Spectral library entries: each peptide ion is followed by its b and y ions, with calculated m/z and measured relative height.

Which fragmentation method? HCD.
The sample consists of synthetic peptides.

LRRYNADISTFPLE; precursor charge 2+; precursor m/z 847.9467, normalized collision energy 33
148.060  3 [y1]
261.145  17 [y2]
270.192  3 [b2]
358.197  100 [y3]
426.294  4 [b3]
445.236  99 [b7^2]
501.778  5 [b8^2]
505.266  16 [y4]
545.294  11 [b9^2]
595.817  26 [b10^2]
669.352  38 [b11^2]
703.400  2 [b5]
717.878  27 [b12^2]
774.437  24 [b6]
806.429  7 [y7]
889.464  32 [b7]
1002.548  2 [b8]
1190.628  2 [b10]
1337.696  7 [b11]
1425.701  1 [y12]

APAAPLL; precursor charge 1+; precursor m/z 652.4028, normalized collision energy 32
132.102  2 [y1]
169.097  25 [b2]
240.134  66 [b3]
245.186  16 [y2]
311.171  44 [b4]
342.239  100 [y3]
408.224  6 [b5]
413.276  13 [y4]
521.308  11 [b6]
581.366  6 [y6]

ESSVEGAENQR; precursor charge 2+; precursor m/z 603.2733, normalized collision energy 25
175.119  4 [y1]
217.082  6 [b2]
303.178  4 [y2]
304.114  8 [b3]
402.186  6 [y7^2]
403.182  9 [b4]
417.220  12 [y3]
451.720  4 [y8^2]
495.236  9 [y9^2]
532.225  9 [b5]
538.752  3 [y10^2]
546.263  23 [y4]
617.300  12 [y5]
660.284  2 [b7]
674.322  100 [y6]
789.326  1 [b8]
803.364  86 [y7]
902.433  11 [y8]
989.465  13 [y9]

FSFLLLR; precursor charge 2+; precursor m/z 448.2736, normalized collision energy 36
175.119  91 [y1]
235.108  36 [b2]
288.203  25 [y2]
401.287  55 [y3]
514.371  93 [y4]
661.440  85 [y5]
748.472  100 [y6]

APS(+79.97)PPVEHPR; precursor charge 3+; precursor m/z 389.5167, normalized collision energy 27
169.097  18 [b2]
175.119  20 [y1]
205.119  11 [y3^2]
269.640  2 [y4^2]
272.172  53 [y2]
319.174  2 [y5^2]
336.096  9 [b3]
367.701  53 [y6^2]
409.231  33 [y3]
416.227  100 [y7^2]
433.148  2 [b4]
499.726  4 [y8^2]
530.201  2 [b5]
538.273  35 [y4]
548.253  2 [y9^2]
637.342  18 [y5]
734.394  62 [y6]
831.447  5 [y7]

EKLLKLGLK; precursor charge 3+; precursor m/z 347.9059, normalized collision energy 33
147.113  100 [y1]
215.655  3 [y4^2]
258.145  10 [b2]
260.197  28 [y2]
279.702  4 [y5^2]
317.218  74 [y3]
336.244  4 [y6^2]
371.229  18 [b3]
392.786  4 [y7^2]
430.302  71 [y4]
484.313  5 [b4]
558.397  31 [y5]
671.481  18 [y6]

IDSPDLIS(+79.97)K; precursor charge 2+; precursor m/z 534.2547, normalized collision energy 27
147.113  9 [y1]
229.118  100 [b2]
314.111  10 [y2]
316.150  26 [b3]
376.683  2 [y6^2]
420.199  8 [y7^2]
540.279  5 [y4]
641.314  3 [b6]
655.306  6 [y5]
752.359  37 [y6]
839.391  68 [y7]
954.418  48 [y8]

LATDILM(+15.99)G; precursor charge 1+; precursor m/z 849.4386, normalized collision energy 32
185.128  25 [b2]
223.075  42 [y2]
286.176  9 [b3]
336.159  57 [y3]
401.203  100 [b4]
449.243  4 [y4]
514.287  57 [b5]
627.371  13 [b6]
665.317  2 [y6]
774.407  4 [b7]